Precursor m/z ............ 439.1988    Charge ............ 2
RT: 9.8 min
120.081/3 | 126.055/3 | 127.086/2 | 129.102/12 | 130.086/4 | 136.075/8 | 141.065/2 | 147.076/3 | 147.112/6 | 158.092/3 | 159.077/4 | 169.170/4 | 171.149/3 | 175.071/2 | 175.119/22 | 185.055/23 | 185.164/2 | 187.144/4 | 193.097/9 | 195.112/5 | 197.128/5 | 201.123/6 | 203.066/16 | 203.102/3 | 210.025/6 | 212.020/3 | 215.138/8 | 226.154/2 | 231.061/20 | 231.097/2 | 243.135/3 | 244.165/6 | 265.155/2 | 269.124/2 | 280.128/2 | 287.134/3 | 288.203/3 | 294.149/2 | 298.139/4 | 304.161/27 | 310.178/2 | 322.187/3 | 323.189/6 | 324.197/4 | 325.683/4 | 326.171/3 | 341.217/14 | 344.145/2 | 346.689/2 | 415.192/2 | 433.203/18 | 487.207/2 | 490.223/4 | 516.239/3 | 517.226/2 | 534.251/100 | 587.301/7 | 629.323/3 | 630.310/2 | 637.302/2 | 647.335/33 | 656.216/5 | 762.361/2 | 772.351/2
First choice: DDITEER
Posterior probability: 0.99
Modifications: none | Chemical formula: C34H56N10O17 | Calculated mass: 876.3825 Da | Explained intensity: 59% | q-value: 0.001
Assignments: 534.251 = y4; 647.335 = y5; 304.161 = y2; 175.119 = y1; 231.061 = b2; 433.203 = y3; 203.066 = a2; 215.138 = int IT; 197.128 = int IT-H2O; 187.144 = int IT-CO; 516.239 = y4-H2O; 158.092 = y1-NH3; 287.134 = y2-NH3; 203.102 = int TE-CO; 629.323 = y5-H2O; 762.361 = y6; 630.310 = y5-NH3; 415.192 = y3-H2O; 517.226 = y4-NH3; 231.097 = int TE; 344.145 = b3

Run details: The analysed material came from Arabidopsis thaliana. Sample details: strain: Col-0; genotype: wild type; material: thylakoid stroma lamellae fraction. Protease: trypsin. Acquisition: HCD on Q Exactive.